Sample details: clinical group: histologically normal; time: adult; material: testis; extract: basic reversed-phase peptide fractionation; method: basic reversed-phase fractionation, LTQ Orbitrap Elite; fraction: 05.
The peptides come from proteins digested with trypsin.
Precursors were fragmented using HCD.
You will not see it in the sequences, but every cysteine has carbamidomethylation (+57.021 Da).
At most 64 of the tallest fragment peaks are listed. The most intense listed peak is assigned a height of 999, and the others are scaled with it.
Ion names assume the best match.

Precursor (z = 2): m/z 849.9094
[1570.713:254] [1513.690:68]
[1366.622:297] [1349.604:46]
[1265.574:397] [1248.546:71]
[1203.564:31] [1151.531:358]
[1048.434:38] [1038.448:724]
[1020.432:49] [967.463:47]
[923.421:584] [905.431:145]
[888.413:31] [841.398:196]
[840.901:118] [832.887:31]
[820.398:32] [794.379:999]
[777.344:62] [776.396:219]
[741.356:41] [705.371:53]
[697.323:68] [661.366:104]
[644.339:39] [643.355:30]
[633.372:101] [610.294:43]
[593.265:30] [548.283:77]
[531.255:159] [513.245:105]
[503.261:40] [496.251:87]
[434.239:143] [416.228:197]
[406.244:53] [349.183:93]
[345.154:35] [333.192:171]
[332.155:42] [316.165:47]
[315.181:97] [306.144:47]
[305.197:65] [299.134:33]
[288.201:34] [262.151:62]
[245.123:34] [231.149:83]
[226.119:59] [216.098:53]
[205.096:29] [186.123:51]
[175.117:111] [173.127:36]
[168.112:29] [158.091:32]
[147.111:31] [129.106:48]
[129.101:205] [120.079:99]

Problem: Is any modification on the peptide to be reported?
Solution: None to report.

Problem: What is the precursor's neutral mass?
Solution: Result 1697.804 Da; calc: (m/z − 1.00728) × 2.

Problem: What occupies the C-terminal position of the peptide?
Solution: Arginine, symbol R.

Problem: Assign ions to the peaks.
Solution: y(1) +R = 175.117 | y(2) +S = 262.151 | y(3) +S = 349.183 | y(4) +F = 496.251 | y(5) +N = 610.294 | y(6) +S = 697.323 | y(7) +P = 794.379 | y(8) +E = 923.421 | y(9) +D = 1038.448 | y(10) +L = 1151.531 | y(11) +N = 1265.574 | y(12) +T = 1366.622 | y(13) +F = 1513.690 | y(14) +G = 1570.713 | b(2) +KG = 186.123 | b(3) +F = 333.192 | b(4) +T = 434.239 | b(5) +N = 548.283 | b(6) +L = 661.366 | b(7) +D = 776.396 | b(8) +E = 905.431 | b(11) +PSN = 1203.564 | y(1)-NH3 = 158.091 | y(2)-NH3 = 245.123 | y(3)-NH3 = 332.155 | y(5)-NH3 = 593.265 | y(7)-NH3 = 777.344 | y(9)-H2O = 1020.432 | y(11)-NH3 = 1248.546 | y(12)-NH3 = 1349.604 | b(2)-H2O = 168.112 | b(3)-H2O = 315.181 | b(3)-NH3 = 316.165 | b(4)-H2O = 416.228 | b(5)-NH3 = 531.255 | b(6)-H2O = 643.355 | b(6)-NH3 = 644.339 | b(8)-NH3 = 888.413 | a(3) = 305.197 | a(4) = 406.244 | a(6) = 633.372 | precursor-H2O++ = 840.901 | precursor-NH3++ = 841.398 | internal GF = 205.096 | internal TN = 216.098 | internal PSN = 299.134 | internal GFT = 306.144 | imm F = 120.079

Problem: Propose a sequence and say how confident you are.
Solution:
* KGFTNLDEPSNFSSR, 0.99

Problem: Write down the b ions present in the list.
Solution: b2, b3, b4, b5, b6, b7, b8 and b11.